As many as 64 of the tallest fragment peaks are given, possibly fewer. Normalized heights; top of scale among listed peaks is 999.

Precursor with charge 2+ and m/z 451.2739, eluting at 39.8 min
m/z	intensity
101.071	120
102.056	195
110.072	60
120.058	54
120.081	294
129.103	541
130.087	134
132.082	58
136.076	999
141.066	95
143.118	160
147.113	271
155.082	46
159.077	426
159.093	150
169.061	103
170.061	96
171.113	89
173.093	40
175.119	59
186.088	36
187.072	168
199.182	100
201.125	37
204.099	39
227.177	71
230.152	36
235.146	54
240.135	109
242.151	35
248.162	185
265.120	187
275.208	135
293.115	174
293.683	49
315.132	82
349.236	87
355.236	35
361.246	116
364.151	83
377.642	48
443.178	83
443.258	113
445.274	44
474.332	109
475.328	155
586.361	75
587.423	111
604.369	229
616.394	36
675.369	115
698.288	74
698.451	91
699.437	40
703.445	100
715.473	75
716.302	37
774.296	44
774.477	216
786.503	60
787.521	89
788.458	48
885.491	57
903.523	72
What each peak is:
* 147.113 = y1 +K
* 248.162 = y2 +T
* 361.246 = y3 +L
* 474.332 = y4 +L
* 587.423 = y5 +I
* 715.473 = y6 +Q
* 786.503 = y7 +A
* 187.072 = b2 +N[Deamidated]A
* 315.132 = b3 +Q
* 129.103 = y1-H2O
* 130.087 = y1-NH3
* 230.152 = y2-H2O
* 698.451 = y6-NH3
* 349.236 = y6-H2O²⁺
* 169.061 = b2-H2O
* 159.077 = a2
* 355.236 = internal-QIL
* 101.071 = immonium Q
Potential peptides:
1) N[Deamidated]AQILLTK | very strong, 99%
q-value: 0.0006
Source protein: Small ribosomal subunit protein mS27 (MRP13, P12686)
Organism: Saccharomyces cerevisiae
Neutral mass: 900.533 Da

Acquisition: Species of origin: Saccharomyces cerevisiae. The study screens AMPylated (and phosphorylated) proteins in yeast mitochondria from wild-type cells and cells lacking the SelO-family AMPylase Fmp40. Percoll-purified mitochondria from both strains were analysed label-free, alongside Trx3-myc pull-downs from both backgrounds. A role for Atp16 serine 29 modification in ATP synthase coupling was then tested with point mutants. Conditions of this sample: material: mitochondria; genotype: wild type; method: Orbitrap Exploris 480, DDA positive mode. Digestion of the proteins employed trypsin. Fragmentation mode: HCD.